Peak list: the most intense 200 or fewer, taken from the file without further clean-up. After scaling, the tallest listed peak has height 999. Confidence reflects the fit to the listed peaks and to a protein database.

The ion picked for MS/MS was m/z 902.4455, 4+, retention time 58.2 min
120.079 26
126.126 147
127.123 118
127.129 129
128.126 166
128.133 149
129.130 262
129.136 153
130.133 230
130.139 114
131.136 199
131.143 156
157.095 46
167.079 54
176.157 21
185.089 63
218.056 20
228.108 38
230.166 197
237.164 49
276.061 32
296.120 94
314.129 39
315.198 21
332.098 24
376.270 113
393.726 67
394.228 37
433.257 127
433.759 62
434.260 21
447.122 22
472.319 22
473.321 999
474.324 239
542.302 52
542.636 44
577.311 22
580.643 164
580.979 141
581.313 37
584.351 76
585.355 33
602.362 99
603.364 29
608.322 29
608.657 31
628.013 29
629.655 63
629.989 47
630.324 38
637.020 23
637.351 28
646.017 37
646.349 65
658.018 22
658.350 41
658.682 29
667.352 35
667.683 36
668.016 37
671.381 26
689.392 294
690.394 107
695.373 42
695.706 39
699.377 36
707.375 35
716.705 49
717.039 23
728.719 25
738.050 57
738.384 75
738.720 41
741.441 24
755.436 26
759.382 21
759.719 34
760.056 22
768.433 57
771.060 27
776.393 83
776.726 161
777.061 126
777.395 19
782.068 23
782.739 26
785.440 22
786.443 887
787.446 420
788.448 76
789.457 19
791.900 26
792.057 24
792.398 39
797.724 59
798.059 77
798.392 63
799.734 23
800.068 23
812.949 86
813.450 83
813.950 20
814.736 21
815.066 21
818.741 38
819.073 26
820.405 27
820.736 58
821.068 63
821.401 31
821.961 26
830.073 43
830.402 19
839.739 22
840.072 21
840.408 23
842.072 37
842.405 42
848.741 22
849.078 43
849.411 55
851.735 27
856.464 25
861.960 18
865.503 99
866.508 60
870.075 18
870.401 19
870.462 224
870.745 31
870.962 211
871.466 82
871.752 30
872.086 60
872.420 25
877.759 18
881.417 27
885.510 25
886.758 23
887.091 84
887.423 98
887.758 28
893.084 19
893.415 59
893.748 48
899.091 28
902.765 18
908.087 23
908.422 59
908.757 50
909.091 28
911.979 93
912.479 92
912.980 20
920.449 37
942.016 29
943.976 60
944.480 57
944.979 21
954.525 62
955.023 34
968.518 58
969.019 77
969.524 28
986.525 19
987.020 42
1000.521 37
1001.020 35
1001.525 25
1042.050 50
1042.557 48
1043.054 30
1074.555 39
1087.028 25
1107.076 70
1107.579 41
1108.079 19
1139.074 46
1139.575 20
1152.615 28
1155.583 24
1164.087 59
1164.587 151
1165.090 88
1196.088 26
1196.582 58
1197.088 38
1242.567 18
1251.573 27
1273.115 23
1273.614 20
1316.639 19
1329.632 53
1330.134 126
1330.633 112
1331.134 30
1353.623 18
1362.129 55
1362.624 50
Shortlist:
  [TMT6plex]-YK[TMT6plex]DSAQ[Deamidated]K[TMT6plex]DDM[Oxidation]IFEDC[Carbamidomethyl]GNVPSEPK[TMT6plex]: probable
Molecular formula: C145[13C]16H252N32[15N]4O52S2 | Monoisotopic mass: 3605.8041 Da | Mass error: -14.2 ppm | Matched intensity: 65% | Bonds covered: 16 of 22 | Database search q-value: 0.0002 | Protein: Sodium/potassium-transporting ATPase subunit beta-1 (Atp1b1, P14094) | Species: Mus musculus | Stretches of unproven order: Y1-D3, S4-Q6, F12-E13, C15-G16
Peaks accounted for:
imm. F: 120.079
tag reporter: 126.126
tag reporter: 127.123
tag reporter: 127.129
tag reporter: 128.126
tag reporter: 128.133
tag reporter: 129.130
tag reporter: 129.136
tag reporter: 130.133
tag reporter: 130.139
tag reporter: 131.136
tag reporter: 131.143
PS-CO internal: 157.095
PS-H2O internal: 167.079
PS internal: 185.089
C[Carbamidomethyl]G internal: 218.056
cleaved tag: 230.166
y2^2: 237.164
DC[Carbamidomethyl] internal: 276.061
PSE-H2O internal: 296.120
PSE internal: 314.129
C[Carbamidomethyl]GN internal: 332.098
y1: 376.270
y5^2: 393.726
y5^2+i: 394.228
b3^2: 433.257
b3^2+i: 433.759
b3^2+2i: 434.260
DC[Carbamidomethyl]GN internal: 447.122
y2: 473.321
y2+i: 474.324
b8^3: 542.302
b8^3+i: 542.636
b9^3: 580.643
b9^3+i: 580.979
b9^3+2i: 581.313
y3-H2O: 584.351
y3-H2O+i: 585.355
y3: 602.362
y3+i: 603.364
b10^3: 629.655
b10^3+i: 629.989
b10^3+2i: 630.324
b11^3: 667.352
b11^3+i: 667.683
b11^3+2i: 668.016
y4-H2O: 671.381
y4: 689.392
y4+i: 690.394
b7^2: 755.436
b13^3: 759.382
b13^3+i: 759.719
b13^3+2i: 760.056
y5-H2O: 768.433
y5: 786.443
y5+i: 787.446
y5+2i: 788.448
y5+3i: 789.457
b14^3: 797.724
b14^3+i: 798.059
b14^3+2i: 798.392
b8^2: 812.949
b8^2+i: 813.450
b8^2+2i: 813.950
b3: 865.503
b3+i: 866.508
b16^3: 870.075
b9^2: 870.462
b9^2+i: 870.962
b9^2+2i: 871.466
y6: 885.510
b17^3: 908.087
b17^3+i: 908.422
b17^3+2i: 908.757
b17^3+3i: 909.091
b10^2: 943.976
b10^2+i: 944.480
b10^2+2i: 944.979
b11^2: 1000.521
b11^2+i: 1001.020
b11^2+2i: 1001.525
b6: 1152.615
b14^2: 1196.088
b14^2+i: 1196.582
b14^2+2i: 1197.088

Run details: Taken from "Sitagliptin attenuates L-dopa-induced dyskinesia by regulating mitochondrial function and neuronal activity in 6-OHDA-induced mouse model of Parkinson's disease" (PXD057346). Sample source (organism): Mus musculus. Conditions of this sample: run type: fraction series; material: striatum; mixed conditions: vehicle + L-dopa and sitagliptin + L-dopa; fraction: fraction 09. Proteolytic enzyme: trypsin. Note that the data were acquired on Orbitrap Exploris 240 with HCD fragmentation.